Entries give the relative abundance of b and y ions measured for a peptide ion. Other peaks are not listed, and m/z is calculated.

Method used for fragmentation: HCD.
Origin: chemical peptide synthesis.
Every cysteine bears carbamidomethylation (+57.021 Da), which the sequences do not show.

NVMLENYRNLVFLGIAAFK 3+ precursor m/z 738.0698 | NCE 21
1000.045 (999) y(17)++
214.119 (473) b(2)
866.513 (373) y(8)
673.848 (333) b(11)++
934.525 (321) y(16)++
624.314 (288) b(10)++
606.361 (244) y(6)
877.983 (208) y(15)++
345.159 (156) b(3)
747.382 (142) b(12)++
803.924 (130) b(13)++
567.772 (123) b(9)++
965.582 (119) y(9)
458.243 (57) b(4)
147.113 (43) y(1)

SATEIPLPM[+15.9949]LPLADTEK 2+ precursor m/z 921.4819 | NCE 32
1340.713 (999) y(12)
389.167 (695) b(4)
565.792 (626) y(10)++
1130.576 (562) y(10)
773.404 (343) y(7)
670.860 (172) y(12)++
260.124 (147) b(3)
502.251 (147) b(5)
886.488 (91) y(8)
599.304 (81) b(6)
159.076 (72) b(2)
727.402 (72) y(13)++
1243.660 (48) y(11)
492.230 (47) y(4)
563.267 (46) y(5)
622.334 (38) y(11)++
377.203 (36) y(3)
712.388 (34) b(7)
1453.797 (34) y(13)
147.113 (32) y(1)
1033.523 (24) y(9)
676.351 (10) y(6)
276.155 (9) y(2)

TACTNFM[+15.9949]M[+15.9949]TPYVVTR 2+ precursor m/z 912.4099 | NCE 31
734.420 (999) y(6)
375.235 (619) y(3)
276.167 (429) y(2)
835.467 (305) y(7)
982.503 (292) y(8)
1129.538 (202) y(9)
474.303 (190) y(4)
175.119 (183) y(1)
173.092 (163) b(2)
333.123 (133) b(3)
1276.606 (124) y(10)
1390.649 (72) y(11)
637.367 (57) y(5)
695.282 (57) b(6)
1491.697 (52) y(12)
638.807 (34) y(10)++
434.170 (32) b(4)
548.213 (28) b(5)
842.317 (22) b(7)
565.273 (20) y(9)++
826.367 (17) y(13)++

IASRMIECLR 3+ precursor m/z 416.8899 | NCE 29
568.289 (999) y(9)++
532.771 (342) y(8)++
175.119 (78) y(1)
577.276 (54) y(4)
821.401 (48) y(6)
448.234 (38) y(3)
690.360 (28) y(5)
185.128 (27) b(2)
288.203 (11) y(2)
961.459 (11) b(8)
481.233 (5) b(8)++

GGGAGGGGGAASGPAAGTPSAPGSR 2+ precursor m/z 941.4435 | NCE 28
671.347 (999) y(7)
416.225 (826) y(4)
1212.597 (494) y(14)
829.416 (491) y(9)
1125.565 (406) y(13)
1068.543 (298) y(12)
1283.634 (261) y(15)
900.453 (225) y(10)
1211.540 (218) b(18)
670.290 (197) b(11)
757.322 (152) b(12)
1053.471 (148) b(16)
599.253 (129) b(10)
487.262 (124) y(5)
772.395 (120) y(8)
814.344 (113) b(13)
1466.662 (111) b(21)
820.393 (105) y(21)++
982.434 (90) b(15)
791.882 (76) y(20)++
1354.671 (70) y(16)
1411.692 (68) y(17)
1468.714 (63) y(18)
884.422 (62) y(23)++
763.371 (48) y(19)++
175.119 (47) y(1)
357.152 (44) b(6)
1110.492 (39) b(17)
574.294 (39) y(6)
528.216 (37) b(9)
855.911 (37) y(22)++
319.172 (35) y(3)
1525.735 (34) y(19)
471.195 (32) b(8)
971.490 (31) y(11)
414.173 (29) b(7)
300.130 (26) b(5)
243.109 (26) b(4)
1395.625 (23) b(20)
262.151 (20) y(2)
1639.778 (19) y(21)
172.072 (17) b(3)
734.861 (16) y(18)++
1582.757 (14) y(20)
911.397 (13) b(14)
606.802 (11) y(14)++
706.350 (11) y(17)++
912.933 (9) y(24)++
534.775 (8) y(12)++

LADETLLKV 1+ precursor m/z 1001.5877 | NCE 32
530.246 (999) b(5)
643.330 (983) b(6)
246.181 (555) y(2)
429.198 (444) b(4)
300.155 (316) b(3)
756.414 (293) b(7)
359.265 (261) y(3)
472.349 (227) y(4)
702.440 (167) y(6)
573.397 (152) y(5)
817.467 (100) y(7)
185.128 (67) b(2)

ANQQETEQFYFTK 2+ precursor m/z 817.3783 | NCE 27
395.229 (999) y(3)
1063.510 (869) y(8)
1192.552 (802) y(9)
558.292 (702) y(4)
248.160 (655) y(2)
314.146 (563) b(3)
1320.611 (555) y(10)
705.361 (496) y(5)
833.419 (425) y(6)
186.087 (414) b(2)
962.462 (400) y(7)
442.204 (276) b(4)
147.113 (244) y(1)
571.247 (221) b(5)
724.838 (193) y(11)++
1448.669 (81) y(11)
1076.464 (72) b(9)
801.337 (57) b(7)
672.295 (52) b(6)
781.860 (51) y(12)++
929.396 (48) b(8)
1239.528 (36) b(10)
660.809 (34) y(10)++
532.258 (13) y(8)++
596.780 (13) y(9)++
1386.596 (12) b(11)
1487.644 (6) b(12)

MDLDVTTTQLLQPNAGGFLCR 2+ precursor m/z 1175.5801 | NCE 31
991.478 (999) y(9)
1119.536 (318) y(10)
1232.620 (287) y(11)
475.186 (175) b(4)
1345.704 (149) y(12)
1473.763 (97) y(13)
709.345 (79) y(6)
574.254 (77) b(5)
1574.811 (73) y(14)
247.075 (72) b(2)
1776.906 (67) y(16)
1675.858 (66) y(15)
175.119 (63) y(1)
1118.540 (54) b(10)
780.382 (47) y(7)
1005.456 (46) b(9)
675.302 (44) b(6)
335.150 (44) y(2)
652.324 (40) y(5)
894.425 (38) y(8)
360.159 (33) b(3)
448.234 (32) y(3)
877.397 (27) b(8)
1456.735 (26) b(13)
595.302 (18) y(4)
776.349 (16) b(7)

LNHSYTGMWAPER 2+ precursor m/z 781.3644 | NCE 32
1197.536 (999) y(10)
1110.504 (708) y(9)
947.440 (549) y(8)
667.801 (523) y(11)++
846.393 (396) y(7)
365.193 (351) b(3)
401.214 (309) y(3)
472.251 (224) y(4)
175.119 (220) y(1)
658.331 (195) y(5)
452.225 (127) b(4)
1334.595 (110) y(11)
789.371 (88) y(6)
724.822 (72) y(12)++
773.358 (72) b(7)
1161.515 (45) b(10)
904.398 (41) b(8)
615.289 (37) b(5)
228.134 (36) b(2)
1090.477 (23) b(9)
1448.638 (8) y(12)
581.261 (6) b(10)++
545.742 (4) b(9)++
694.309 (3) b(12)++

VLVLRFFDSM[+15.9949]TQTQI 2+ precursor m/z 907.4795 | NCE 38
990.577 (999) b(8)
213.160 (707) b(2)
1077.609 (304) b(9)
581.413 (259) b(5)
875.550 (207) b(7)
312.228 (153) b(3)
260.160 (125) y(2)
1224.645 (114) b(10)
361.208 (107) y(3)
728.482 (91) b(6)
1453.751 (72) b(12)
1325.692 (69) b(11)
539.308 (58) b(9)++
132.102 (44) y(1)

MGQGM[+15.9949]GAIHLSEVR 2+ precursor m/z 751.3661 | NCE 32
740.405 (999) y(6)
981.548 (646) y(9)
490.262 (465) y(4)
853.489 (443) y(7)
603.346 (440) y(5)
274.187 (436) y(2)
685.846 (412) y(13)++
175.119 (395) y(1)
593.306 (220) y(11)++
1185.604 (170) y(11)
1012.470 (151) b(10)
924.526 (122) y(8)
491.277 (110) y(9)++
899.386 (100) b(9)
564.795 (97) y(10)++
317.128 (95) b(3)
1228.545 (95) b(12)
374.149 (91) b(4)
1128.583 (89) y(10)

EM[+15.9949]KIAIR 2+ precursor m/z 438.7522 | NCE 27
359.240 (999) y(3)
600.419 (670) y(5)
472.324 (651) y(4)
175.119 (501) y(1)
374.231 (280) y(6)++
300.713 (205) y(5)++
288.203 (152) y(2)
277.085 (79) b(2)

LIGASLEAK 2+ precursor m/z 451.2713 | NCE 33
675.367 (999) y(7)
147.113 (172) y(1)
227.175 (126) b(2)
788.451 (125) y(8)
218.150 (96) y(2)
338.187 (82) y(7)++
347.193 (76) y(3)
547.309 (75) y(5)
618.346 (59) y(6)
284.197 (34) b(3)
460.277 (25) y(4)